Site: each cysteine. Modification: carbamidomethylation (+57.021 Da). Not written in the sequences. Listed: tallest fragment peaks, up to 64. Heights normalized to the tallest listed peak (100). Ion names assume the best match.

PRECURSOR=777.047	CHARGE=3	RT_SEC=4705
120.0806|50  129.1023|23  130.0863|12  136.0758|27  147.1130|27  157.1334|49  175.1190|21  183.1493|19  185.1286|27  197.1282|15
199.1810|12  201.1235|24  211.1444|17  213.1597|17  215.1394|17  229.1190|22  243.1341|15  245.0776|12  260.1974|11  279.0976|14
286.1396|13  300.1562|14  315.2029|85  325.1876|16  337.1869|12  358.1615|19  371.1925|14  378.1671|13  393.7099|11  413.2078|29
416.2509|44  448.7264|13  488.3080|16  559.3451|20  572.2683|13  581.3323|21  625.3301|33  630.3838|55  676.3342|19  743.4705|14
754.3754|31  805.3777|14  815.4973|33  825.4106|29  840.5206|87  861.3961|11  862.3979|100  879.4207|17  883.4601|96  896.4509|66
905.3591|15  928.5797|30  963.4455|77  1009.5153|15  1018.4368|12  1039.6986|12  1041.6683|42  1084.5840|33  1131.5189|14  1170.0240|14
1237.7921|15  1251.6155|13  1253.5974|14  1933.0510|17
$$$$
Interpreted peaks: 147.1130 is y1 +K; 315.2029 is y3 +PA; 416.2509 is y4 +T; 676.3342 is y6 +ME; 805.3777 is y7 +E; 862.3979 is y8 +G; 963.4455 is y9 +T; 325.1876 is b3 +NPI; 625.3301 is b6 +SNV; 754.3754 is b7 +E; 825.4106 is b8 +A; 896.4509 is b9 +A; 1253.5974 is b12 +IED; 129.1023 is y1-H2O; 130.0863 is y1-NH3; 201.1235 is y2-NH3; 879.4207 is b9-NH3; 300.1562 is internal VEA; 358.1615 is internal IED; 371.1925 is internal VEAA
Possible sequences:
1) NPISNVEAAIEDITGEMETPAK: very high
Modifications: none; Molecular formula: C98H161N25O38S; Calculated mass: 2328.1155 Da; Matched intensity: 40%; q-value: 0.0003; Precursor neutral mass: 2328.119 Da

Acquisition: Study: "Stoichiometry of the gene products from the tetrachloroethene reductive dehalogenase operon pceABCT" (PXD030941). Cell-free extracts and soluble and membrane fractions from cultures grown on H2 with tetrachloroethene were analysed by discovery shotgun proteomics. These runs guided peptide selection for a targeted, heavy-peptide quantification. The protein sample was treated with trypsin for digestion. Data acquired on Orbitrap Exploris 480.